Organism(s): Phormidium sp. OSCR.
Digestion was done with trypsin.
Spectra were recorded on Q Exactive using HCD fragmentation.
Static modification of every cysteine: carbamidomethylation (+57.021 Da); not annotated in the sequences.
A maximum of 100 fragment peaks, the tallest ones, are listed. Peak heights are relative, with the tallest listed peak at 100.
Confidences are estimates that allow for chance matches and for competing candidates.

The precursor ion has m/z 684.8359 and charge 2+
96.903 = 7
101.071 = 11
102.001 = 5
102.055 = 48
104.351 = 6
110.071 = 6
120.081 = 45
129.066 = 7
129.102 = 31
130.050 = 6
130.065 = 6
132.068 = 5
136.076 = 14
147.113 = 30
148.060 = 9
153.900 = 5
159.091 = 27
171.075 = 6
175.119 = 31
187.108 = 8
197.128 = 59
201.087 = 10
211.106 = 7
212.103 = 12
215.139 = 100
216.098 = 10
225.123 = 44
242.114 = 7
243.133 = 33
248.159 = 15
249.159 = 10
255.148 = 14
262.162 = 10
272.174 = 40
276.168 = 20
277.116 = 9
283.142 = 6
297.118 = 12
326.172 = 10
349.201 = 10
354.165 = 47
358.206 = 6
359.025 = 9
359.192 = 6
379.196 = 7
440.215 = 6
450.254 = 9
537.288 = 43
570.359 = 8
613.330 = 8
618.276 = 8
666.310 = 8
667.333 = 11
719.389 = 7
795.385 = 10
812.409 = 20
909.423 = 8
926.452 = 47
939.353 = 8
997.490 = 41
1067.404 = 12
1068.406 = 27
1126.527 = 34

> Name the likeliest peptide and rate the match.
ELEANQFSTTTK (confidence 0.99)

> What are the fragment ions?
{"a2+": 215.139, "a1+": 102.055, "y8+": 926.452, "b3-H2O+": 354.165, "immonium F": 120.081, "b2-H2O+": 225.123, "y5+": 537.288, "y9+": 997.490, "y10+": 1126.527, "b2+": 243.133, "y1-H2O+": 129.102, "y1+": 147.113, "y7+": 812.409, "y2+": 248.159, "y6-NH3+": 667.333, "immonium Q": 101.071, "y7-NH3+": 795.385, "EA internal": 201.087, "y4+": 450.254, "y8-NH3+": 909.423}